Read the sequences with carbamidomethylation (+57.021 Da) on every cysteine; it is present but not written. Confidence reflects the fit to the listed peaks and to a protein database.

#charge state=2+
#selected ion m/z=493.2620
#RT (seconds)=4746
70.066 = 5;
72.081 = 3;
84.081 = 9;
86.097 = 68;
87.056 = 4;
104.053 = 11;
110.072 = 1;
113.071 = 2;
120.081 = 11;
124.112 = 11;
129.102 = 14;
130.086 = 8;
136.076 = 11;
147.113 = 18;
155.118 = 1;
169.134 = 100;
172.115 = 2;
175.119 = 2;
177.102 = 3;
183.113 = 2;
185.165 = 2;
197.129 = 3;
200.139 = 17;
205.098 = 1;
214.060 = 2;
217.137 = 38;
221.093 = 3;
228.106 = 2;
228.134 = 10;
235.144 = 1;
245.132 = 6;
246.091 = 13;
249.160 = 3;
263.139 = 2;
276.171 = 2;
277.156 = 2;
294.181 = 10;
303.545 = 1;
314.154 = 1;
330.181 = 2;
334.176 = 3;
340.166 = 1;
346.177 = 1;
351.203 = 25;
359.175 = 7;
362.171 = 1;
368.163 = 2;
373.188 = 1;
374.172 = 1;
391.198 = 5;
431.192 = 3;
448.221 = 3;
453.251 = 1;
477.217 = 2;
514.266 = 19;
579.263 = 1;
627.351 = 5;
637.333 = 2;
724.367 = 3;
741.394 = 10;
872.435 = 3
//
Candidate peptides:
* LMNLYGFK | very strong, 99%
Modified residues: none; Explained intensity: 68%; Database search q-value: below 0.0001; Protein's organism: Staphylococcus aureus; Neutral mass: 984.509 Da; Order taken from the database: none
Assignments: immonium K-NH3 = 84.081, immonium L/I = 86.097, immonium N = 87.056, immonium M = 104.053, immonium F = 120.081, y1-H2O+ = 129.102, y1-NH3+ = 130.086, immonium Y = 136.076, y1+ = 147.113, internal-GF-CO = 177.102, internal-NL-CO = 200.139, internal-GF = 205.098, a2+ = 217.137, internal-YG = 221.093, internal-NL = 228.134, b2+ = 245.132, internal-MN = 246.091, y2-H2O+ = 276.171, y2-NH3+ = 277.156, y2+ = 294.181, y3-NH3+ = 334.176, y3+ = 351.203, b3+ = 359.175, internal-YGF = 368.163, internal-NLY = 391.198, internal-NLYG = 448.221, y4+ = 514.266, y5+ = 627.351, y6-NH3+ = 724.367, y6+ = 741.394, y7+ = 872.435

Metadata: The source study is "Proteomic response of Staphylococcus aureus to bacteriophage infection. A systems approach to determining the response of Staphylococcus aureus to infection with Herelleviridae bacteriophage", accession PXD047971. Organism: Staphylococcus aureus. Experimental condition: strain: SA191REV (sequence type 239); material: cells; medium: LB. The peptides result from digestion with trypsin. Spectrometer: Q Exactive HF.